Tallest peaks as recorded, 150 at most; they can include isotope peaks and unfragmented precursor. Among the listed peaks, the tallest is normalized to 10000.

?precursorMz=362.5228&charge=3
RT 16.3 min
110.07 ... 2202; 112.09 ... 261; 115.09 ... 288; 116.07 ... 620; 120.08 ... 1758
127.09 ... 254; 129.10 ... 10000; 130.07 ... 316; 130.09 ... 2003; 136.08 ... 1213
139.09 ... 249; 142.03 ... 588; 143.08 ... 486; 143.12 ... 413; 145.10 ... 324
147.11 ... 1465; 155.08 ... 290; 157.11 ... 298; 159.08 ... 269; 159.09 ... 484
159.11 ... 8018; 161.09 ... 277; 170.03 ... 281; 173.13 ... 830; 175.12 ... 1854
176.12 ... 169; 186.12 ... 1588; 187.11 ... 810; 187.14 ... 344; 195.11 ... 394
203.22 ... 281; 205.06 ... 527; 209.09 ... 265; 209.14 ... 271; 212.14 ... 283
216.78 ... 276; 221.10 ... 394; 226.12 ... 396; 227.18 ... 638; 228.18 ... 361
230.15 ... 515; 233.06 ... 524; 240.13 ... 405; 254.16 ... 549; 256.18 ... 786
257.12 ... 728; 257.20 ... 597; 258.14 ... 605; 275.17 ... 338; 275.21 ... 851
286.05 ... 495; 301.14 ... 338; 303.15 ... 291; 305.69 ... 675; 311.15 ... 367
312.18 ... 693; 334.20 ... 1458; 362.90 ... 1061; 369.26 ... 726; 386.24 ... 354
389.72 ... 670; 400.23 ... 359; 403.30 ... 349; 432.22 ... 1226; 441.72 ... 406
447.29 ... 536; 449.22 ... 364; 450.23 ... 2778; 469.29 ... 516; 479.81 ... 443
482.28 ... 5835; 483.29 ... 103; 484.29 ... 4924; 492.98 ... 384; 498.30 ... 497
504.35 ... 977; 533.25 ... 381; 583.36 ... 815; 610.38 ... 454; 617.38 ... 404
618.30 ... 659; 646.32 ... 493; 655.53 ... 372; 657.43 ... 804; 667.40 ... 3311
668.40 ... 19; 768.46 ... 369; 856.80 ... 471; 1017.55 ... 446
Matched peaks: immonium H at 110.07, immonium R-NH3 at 112.09, y1-H2O at 157.11, a2 at 159.11, y1 at 175.12, y1 13C at 176.12, b2 at 187.11, y5++ at 305.69, y2 at 312.18, y6++ at 334.20, y7-H2O++ at 389.72, y8++ at 450.23, y4 at 482.28, y4 13C at 483.29, y5 at 610.38, y6 at 667.40, y6 13C at 668.40
Match: SVCEGKGLHR
Confidence: 0.99
PTMs: none; Formula: C44H76N16O14S; Calculated mass: 1084.5448 Da; Precursor mass error: +1.7 ppm; Backbone bonds with an ion: 6 of 9; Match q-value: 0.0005; From protein: Sequestosome-1 (SQSTM1, Q13501); Residues: 152-161; Precursor neutral mass: 1084.547 Da
Likely also present: RVLDVTKKK, charge 3, m/z 362.91; its peaks: y1 at 147.11, b2 at 256.18, y2 at 275.21, b3 at 369.26, y3 at 403.30, b4 at 484.29, y4 at 504.35, b5 at 583.36

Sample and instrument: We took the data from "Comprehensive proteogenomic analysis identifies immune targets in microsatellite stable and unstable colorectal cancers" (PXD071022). The analysed material came from Homo sapiens. Conditions of this sample: material: primary tumor tissue (colon); clinical group: colorectal adenocarcinoma; extract: HLA class I peptides (W6/32 immunoprecipitation). The samples were not digested with a protease. The peptides were measured on Orbitrap Ascend.